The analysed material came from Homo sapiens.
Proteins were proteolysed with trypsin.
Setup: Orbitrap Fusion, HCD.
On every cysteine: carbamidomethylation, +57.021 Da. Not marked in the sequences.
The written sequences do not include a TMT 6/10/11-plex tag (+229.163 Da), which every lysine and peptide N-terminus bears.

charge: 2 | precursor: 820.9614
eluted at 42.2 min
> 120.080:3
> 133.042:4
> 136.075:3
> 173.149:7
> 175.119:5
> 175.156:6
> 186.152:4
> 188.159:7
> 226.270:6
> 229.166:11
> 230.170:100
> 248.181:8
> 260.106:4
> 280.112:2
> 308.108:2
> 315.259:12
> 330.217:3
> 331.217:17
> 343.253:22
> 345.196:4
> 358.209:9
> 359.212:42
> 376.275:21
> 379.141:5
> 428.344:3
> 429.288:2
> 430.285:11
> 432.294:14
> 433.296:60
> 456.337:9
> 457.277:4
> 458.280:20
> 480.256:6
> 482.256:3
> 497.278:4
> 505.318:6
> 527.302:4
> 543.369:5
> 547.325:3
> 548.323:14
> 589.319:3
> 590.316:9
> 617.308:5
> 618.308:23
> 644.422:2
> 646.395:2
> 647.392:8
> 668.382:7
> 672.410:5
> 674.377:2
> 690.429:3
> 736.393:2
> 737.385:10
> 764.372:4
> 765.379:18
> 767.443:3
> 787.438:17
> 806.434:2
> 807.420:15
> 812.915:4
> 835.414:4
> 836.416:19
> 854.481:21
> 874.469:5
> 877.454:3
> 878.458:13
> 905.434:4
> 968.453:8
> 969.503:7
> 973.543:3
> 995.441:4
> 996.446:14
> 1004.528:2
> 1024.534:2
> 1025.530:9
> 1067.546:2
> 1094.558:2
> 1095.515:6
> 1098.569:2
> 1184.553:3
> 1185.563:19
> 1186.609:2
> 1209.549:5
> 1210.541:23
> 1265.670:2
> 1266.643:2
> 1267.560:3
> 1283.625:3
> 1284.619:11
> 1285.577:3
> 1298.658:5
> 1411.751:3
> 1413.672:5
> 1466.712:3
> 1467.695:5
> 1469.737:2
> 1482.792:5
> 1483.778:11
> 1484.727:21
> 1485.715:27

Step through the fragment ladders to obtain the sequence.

Precursor record: m/z 820.9614 | charge 2+ | neutral mass 1639.908 Da.

y series | from C-terminus | start H2O + H+ (19.018):
y1 376.275: +357.257 = K(+229.16)
y2 505.318: +129.043 = E
y3 668.382: +163.064 = Y
y4 767.443: +99.061 = V
y5 854.481: +87.038 = S
y6 969.503: +115.022 = a mass that would fit D
y8 1185.563: +216.060 = perhaps D + T, or E + S (order unknown)
y9 1298.658: +113.095 = L/I
What remains between the final y ion and the whole peptide (MH+)? 342.26 = L/I with the terminal +229.16

b ladder, starting at 1.007 for a proton, read from the N-terminus:
b1 343.253: +342.246 = L/I with the terminal +229.16
b2 456.337: +113.084 = L/I
b3 543.369: +87.032 = S
b4 672.410: +129.041 = E
b5 787.438: +115.028 = a mass that would fit D
b6 874.469: +87.031 = S
b7 973.543: +99.074 = V
From the last b ion up to MH+ less water: 649.36 = a gap (residues unknown)

Combined: LLSE[115.028 Da]SVYEK. These steps give only the mass of each gap. Leu and Ile weigh the same, so both are written L.

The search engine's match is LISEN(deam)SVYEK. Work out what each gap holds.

- N(deam): calculated 115.027, observed 115.028
Peptide mass: 1639.907 Da (calculated).

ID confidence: 0.99
Assignments: imm(Y) 136.075, intact tag 230.170, a1 315.259, b1 343.253, y1 376.275, a2 428.344, b2 456.337, y2 505.318, b3 543.369, y3 668.382, b4 672.410, y4 767.443, b5 787.438, y5 854.481, b6 874.469, y6 969.503, b7 973.543, y8 1185.563, y9 1298.658